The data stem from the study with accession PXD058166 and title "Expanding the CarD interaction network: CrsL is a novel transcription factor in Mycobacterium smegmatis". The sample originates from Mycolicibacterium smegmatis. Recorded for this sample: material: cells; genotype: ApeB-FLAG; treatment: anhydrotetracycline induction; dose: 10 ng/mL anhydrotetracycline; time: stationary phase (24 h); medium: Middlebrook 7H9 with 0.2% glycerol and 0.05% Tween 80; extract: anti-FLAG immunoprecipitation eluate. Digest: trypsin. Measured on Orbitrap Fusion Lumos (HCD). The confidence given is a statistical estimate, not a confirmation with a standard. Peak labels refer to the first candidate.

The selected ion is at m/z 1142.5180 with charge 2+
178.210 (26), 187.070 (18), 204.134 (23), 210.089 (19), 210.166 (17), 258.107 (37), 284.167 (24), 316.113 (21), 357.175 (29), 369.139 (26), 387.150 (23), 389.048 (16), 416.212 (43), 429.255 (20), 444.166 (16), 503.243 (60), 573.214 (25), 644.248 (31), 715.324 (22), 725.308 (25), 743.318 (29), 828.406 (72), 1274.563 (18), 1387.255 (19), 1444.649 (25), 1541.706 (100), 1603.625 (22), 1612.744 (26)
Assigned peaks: 204.134 is y2 | 416.212 is y4 | 503.243 is y5 | 828.406 is y8 | 1274.563 is y12 | 1444.649 is y14 | 1541.706 is y15 | 1612.744 is y16 | 187.070 is b2 | 316.113 is b3 | 444.166 is b5 | 573.214 is b6 | 743.318 is b8 | 725.308 is b8-18 | 715.324 is a8 | 258.107 is internal EGA | 357.175 is internal GAEV | 387.150 is internal EEGA
Rank 1: GEEGAEVAPGLAEDMPEVSPDGK, probability 0.98
Calculated mass: 2283.0213 Da
Precursor error: +0.1 ppm
Share of listed intensity explained: 74%